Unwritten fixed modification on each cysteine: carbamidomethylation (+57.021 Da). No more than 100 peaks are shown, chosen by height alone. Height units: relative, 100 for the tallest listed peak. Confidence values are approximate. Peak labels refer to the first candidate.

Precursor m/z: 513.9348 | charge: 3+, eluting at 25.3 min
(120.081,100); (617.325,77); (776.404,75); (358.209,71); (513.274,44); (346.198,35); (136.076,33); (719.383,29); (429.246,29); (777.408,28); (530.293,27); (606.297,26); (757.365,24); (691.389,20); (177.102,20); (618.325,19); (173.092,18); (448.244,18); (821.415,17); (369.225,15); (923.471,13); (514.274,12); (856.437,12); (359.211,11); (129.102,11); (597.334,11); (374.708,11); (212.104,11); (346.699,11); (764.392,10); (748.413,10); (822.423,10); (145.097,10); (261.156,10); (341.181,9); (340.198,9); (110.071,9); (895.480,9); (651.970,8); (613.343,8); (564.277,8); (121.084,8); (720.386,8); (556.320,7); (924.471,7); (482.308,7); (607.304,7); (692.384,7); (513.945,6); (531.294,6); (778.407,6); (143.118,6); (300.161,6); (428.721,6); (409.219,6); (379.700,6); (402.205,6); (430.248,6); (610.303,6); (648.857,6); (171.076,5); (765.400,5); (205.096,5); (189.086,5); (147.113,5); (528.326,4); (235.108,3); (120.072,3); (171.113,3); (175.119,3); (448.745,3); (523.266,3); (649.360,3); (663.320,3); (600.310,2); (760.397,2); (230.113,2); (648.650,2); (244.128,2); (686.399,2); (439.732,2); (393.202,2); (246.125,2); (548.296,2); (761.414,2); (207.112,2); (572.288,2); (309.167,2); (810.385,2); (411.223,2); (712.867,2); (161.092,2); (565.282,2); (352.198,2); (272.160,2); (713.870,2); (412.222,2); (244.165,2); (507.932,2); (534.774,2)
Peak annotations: 120.081: immonium F, 121.084: immonium F iso1, 129.102: y1-H2O, 136.076: immonium Y, 143.118: int GL-CO, 145.097: int TA-CO, 147.113: y1, 161.092: int ST-CO, 171.076: int ST-H2O, 171.113: int GL, 173.092: int TA, 177.102: int GF-CO, 189.086: int ST, 205.096: int GF, 207.112: int FS-CO, 212.104: int PN, 235.108: int FS, 244.128: y2-NH3, 261.156: y2, 300.161: y6-H2O^2, 309.167: y6^2, 340.198: y3-H2O, 341.181: y3-NH3, 358.209: y3, 359.211: y3 iso1, 379.700: b8-H2O^2, 402.205: y8-H2O^2, 429.246: y4, 430.248: y4 iso1, 507.932: parent-H2O^3, 523.266: y11-NH3^2, 530.293: y5, 531.294: y5 iso1, 606.297: b6, 607.304: b6 iso1, 617.325: y6, 618.325: y6 iso1, 691.389: a7, 719.383: b7, 720.386: b7 iso1, 748.413: a8, 764.392: y7, 765.400: y7 iso1, 776.404: b8, 777.408: b8 iso1, 778.407: b8 iso2, 821.415: y8, 822.423: y8 iso1, 895.480: a9, 923.471: b9, 924.471: b9 iso1
Top hit: YSR[Methyl]GAGLGFSTAPNK [0.99]
PTMs: methylation on R3
Formula: C68H106N20O21
Matched intensity: 71%
Bonds covered: 9 of 14
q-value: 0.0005
Protein: Lysine-rich nucleolar protein 1 (KNOP1, Q1ED39)
Neutral mass: 1538.783 Da
Order taken from the database: Y1-G6

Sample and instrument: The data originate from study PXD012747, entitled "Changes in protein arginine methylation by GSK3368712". Species: Homo sapiens. The study asks how inhibiting Type I protein arginine methyltransferases with GSK3368712 changes arginine methylation in cancer cell lines. Cells were treated with DMSO, GSK3368712, the PRMT5 inhibitor GSK3203591 or both for 4 days. Methylated peptides were enriched with antibodies against monomethyl, asymmetric dimethyl and symmetric dimethyl arginine. For digestion, trypsin was used. These are HCD spectra.